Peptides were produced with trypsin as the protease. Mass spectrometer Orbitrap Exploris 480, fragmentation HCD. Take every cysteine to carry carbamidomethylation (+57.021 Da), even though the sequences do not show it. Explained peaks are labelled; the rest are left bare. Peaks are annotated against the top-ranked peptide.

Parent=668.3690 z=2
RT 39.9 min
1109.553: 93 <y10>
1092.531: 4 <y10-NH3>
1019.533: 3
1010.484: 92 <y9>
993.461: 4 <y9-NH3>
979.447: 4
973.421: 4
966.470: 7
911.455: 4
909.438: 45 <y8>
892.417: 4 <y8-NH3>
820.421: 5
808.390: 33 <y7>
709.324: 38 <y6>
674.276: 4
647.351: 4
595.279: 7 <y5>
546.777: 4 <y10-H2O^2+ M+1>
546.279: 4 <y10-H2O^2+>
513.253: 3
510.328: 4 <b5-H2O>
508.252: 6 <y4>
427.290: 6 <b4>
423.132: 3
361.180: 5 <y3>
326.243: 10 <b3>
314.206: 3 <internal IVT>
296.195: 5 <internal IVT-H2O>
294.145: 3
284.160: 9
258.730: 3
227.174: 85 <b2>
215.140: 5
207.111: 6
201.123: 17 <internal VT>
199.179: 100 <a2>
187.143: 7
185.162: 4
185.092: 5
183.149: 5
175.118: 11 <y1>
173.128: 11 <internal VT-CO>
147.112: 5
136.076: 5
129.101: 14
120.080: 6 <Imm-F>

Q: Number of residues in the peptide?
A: 12 residues long.

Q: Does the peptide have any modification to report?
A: No, there is none to report.

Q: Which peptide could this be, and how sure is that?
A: {"LIVTTVNSFGER": "99%"}

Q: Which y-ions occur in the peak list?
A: y1, y3, y4, y5, y6, y7, y8, y9 and y10.

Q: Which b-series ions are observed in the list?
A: b2, b3 and b4.

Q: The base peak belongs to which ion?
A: At m/z 199.179 the ion is a2, which denotes the first 2 residues (LI), charge 1+, minus CO.

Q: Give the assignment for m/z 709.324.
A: That's y6 at m/z 709.324, in other words the last 6 residues (NSFGER), charge 1+.